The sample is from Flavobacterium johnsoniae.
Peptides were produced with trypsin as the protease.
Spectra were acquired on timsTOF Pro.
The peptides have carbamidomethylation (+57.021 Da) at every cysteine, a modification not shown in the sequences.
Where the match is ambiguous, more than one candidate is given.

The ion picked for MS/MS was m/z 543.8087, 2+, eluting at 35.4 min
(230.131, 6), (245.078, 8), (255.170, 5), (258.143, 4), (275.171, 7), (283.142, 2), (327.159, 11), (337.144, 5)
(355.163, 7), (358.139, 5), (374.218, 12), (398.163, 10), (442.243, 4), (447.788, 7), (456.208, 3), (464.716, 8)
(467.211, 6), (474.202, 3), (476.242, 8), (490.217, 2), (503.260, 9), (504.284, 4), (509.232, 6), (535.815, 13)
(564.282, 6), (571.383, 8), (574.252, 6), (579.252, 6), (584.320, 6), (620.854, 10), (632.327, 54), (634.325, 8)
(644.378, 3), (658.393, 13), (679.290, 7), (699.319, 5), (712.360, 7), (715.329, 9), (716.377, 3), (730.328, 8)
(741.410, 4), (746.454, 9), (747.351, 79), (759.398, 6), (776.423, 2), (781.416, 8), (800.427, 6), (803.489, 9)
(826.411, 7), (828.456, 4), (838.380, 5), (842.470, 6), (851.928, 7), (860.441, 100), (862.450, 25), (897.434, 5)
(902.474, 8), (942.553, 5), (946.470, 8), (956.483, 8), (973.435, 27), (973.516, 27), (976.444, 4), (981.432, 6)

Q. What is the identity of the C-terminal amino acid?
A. Lysine, i.e. K.

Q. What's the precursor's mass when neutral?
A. The value is 1085.603 Da, the product of (m/z − 1.00728) and 2.

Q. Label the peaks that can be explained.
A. y7 at 860.441 | y6 at 747.351 | y5 at 632.327 | y8 at 973.516 | y6-NH3 at 730.328 | int. DE at 245.078 | y8-NH3 at 956.483 | y2 at 275.171 | b5 at 584.320 | y2-NH3 at 258.143

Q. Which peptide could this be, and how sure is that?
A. LLIDEIDQK - secure, 99%

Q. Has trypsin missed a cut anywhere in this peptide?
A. No.

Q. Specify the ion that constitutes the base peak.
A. The ion y7 accounts for m/z 860.441: the last 7 residues (IDEIDQK), charge 1+.